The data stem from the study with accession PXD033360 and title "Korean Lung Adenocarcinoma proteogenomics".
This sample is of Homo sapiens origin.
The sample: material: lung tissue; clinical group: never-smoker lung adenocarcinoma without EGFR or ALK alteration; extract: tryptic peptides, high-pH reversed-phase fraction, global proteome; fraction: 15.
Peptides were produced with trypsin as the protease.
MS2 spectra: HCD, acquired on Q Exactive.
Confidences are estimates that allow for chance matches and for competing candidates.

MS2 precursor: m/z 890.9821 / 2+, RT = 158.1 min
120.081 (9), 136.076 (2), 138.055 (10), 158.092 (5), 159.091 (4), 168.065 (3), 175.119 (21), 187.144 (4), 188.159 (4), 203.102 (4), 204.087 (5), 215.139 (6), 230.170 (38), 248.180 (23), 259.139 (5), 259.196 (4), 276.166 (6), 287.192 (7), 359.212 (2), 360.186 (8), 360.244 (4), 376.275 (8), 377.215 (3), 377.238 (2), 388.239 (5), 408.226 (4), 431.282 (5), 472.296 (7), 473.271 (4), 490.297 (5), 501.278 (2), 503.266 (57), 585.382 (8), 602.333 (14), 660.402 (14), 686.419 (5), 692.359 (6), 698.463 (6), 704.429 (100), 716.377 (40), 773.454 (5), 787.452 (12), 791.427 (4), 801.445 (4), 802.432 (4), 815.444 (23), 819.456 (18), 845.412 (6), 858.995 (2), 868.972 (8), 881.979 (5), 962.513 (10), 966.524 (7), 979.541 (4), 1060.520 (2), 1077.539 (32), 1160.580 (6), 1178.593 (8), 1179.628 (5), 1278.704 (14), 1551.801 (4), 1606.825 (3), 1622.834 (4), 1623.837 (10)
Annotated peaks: immonium F at 120.081; y1-NH3 at 158.092; y1 at 175.119; int(TI-CO) at 187.144; int(TT) at 203.102; int(TI) at 215.139; cleaved tag at 230.170; y2-NH3 at 259.139; a1 at 259.196; y2 at 276.166; b1 at 287.192; y3-NH3 at 360.186; a2 at 360.244; y3 at 377.215; b2 at 388.239; y4-NH3 at 473.271; y4 at 490.297; b3 at 503.266; b4 at 602.333; y6-H2O at 686.419; y6 at 704.429; b5 at 716.377; a6 at 787.452; y7-H2O at 801.445; y7-NH3 at 802.432; b6 at 815.444; y7 at 819.456; precursor-H2O²⁺ at 881.979; b7 at 962.513; y8 at 966.524; b8-NH3 at 1060.520; b8 at 1077.539; b9-H2O at 1160.580; b9 at 1178.593; y10 at 1179.628; y11 at 1278.704
Rank 1: (+229.16)-GTDVNVFN(+0.98)TILTTR (99%)
Mods: a TMT 6/10/11-plex tag on the N-terminus and deamidation on N8
Theoretical neutral mass: 1779.9570 Da
Precursor error: -4.1 ppm
Bonds covered: 13 of 13
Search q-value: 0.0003
Protein: Annexin A1 (ANXA1, P04083)
Species: Homo sapiens
Order not shown by the fragments: none